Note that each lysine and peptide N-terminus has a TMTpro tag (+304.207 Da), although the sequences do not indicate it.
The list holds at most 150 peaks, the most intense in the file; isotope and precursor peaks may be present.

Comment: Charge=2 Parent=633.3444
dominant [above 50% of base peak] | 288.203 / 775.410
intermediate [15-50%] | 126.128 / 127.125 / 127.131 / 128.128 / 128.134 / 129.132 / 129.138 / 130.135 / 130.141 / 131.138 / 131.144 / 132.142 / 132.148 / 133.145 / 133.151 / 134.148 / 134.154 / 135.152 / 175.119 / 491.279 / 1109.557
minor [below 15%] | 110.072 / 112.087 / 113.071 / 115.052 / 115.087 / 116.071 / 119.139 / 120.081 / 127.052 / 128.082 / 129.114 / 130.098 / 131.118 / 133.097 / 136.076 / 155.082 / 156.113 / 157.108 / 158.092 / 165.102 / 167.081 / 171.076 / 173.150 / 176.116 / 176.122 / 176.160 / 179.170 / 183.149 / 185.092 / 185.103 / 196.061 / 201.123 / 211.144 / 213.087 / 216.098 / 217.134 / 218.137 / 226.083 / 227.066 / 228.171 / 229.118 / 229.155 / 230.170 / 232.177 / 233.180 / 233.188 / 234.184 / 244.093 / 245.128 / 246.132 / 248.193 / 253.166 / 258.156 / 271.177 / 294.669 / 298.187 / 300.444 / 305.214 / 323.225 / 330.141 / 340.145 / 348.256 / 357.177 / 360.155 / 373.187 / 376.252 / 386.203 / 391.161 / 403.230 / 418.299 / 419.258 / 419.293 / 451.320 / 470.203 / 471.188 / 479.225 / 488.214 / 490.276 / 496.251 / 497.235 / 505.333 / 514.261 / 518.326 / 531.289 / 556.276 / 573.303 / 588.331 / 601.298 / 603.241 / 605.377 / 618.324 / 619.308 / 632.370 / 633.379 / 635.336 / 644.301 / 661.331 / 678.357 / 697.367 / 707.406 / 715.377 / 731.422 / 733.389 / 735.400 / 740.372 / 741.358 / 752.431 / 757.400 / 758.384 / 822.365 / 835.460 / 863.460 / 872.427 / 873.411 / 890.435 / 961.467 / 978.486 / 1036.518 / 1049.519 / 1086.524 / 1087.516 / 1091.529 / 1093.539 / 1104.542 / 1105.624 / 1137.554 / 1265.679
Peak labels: y1 +R (175.12); y2 +L (288.20); y3 +D (403.23); y4 +Q (531.29); y5 +F (678.36); y6 +P (775.41); y7 +D (890.44); b1 +A (376.25); b2 +D (491.28); b3 +P (588.33); b4 +F (735.40); b5 +Q (863.46); b6 +D (978.49); y1-H2O (157.11); y1-NH3 (158.09); y2-NH3 (271.18); y3-NH3 (386.20); y4-NH3 (514.26); y5-NH3 (661.33); y6-H2O (757.40); y6-NH3 (758.38); y7-H2O (872.43); y7-NH3 (873.41); b6-NH3 (961.47); a1 (348.26); a4 (707.41); a5 (835.46); p (1265.68); internal DP-CO (185.09); internal DL-CO (201.12); internal DP (213.09); internal QD-CO (216.10); internal PF-CO (217.13); internal DL (229.12); internal QD (244.09); internal PF (245.13); internal QDL (357.18); internal DPF (360.16); internal PFQ (373.19); internal FQD (391.16); internal DPFQ (488.21); internal PFQDL (601.30); imm. R-NH3 (112.09); imm. F (120.08); imm. R (129.11); intact tag (305.21); tag reporter (126.13); tag reporter (127.13); tag reporter (127.13); tag reporter (128.13); tag reporter (128.13); tag reporter (129.13); tag reporter (129.14); tag reporter (130.14); tag reporter (130.14); tag reporter (131.14); tag reporter (131.14); tag reporter (132.14); tag reporter (132.15); tag reporter (133.15); tag reporter (133.15); tag reporter (134.15); tag reporter (134.15); tag reporter (135.15); y1 isotope (176.12); internal PF-CO isotope (218.14); internal PF isotope (246.13)
Suggested sequence: ADPFQDLR, probability 0.99
Modifications: only the fixed ones; Calculated monoisotopic mass: 1264.6736 Da; Explained intensity: 89%; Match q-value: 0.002; Source protein: Gamma-sarcoglycan (SGCG, Q13326); Protein positions: 186-193; Taxon: Homo sapiens; Residues whose order the peaks leave open: none

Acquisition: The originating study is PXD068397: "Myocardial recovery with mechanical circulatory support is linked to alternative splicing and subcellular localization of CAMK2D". Taxon: Homo sapiens. Digest: trypsin. The spectra were recorded on Q Exactive HF-X. Peaks come from MaxQuant's processed lists, in which most multiply charged fragments are given as 1+.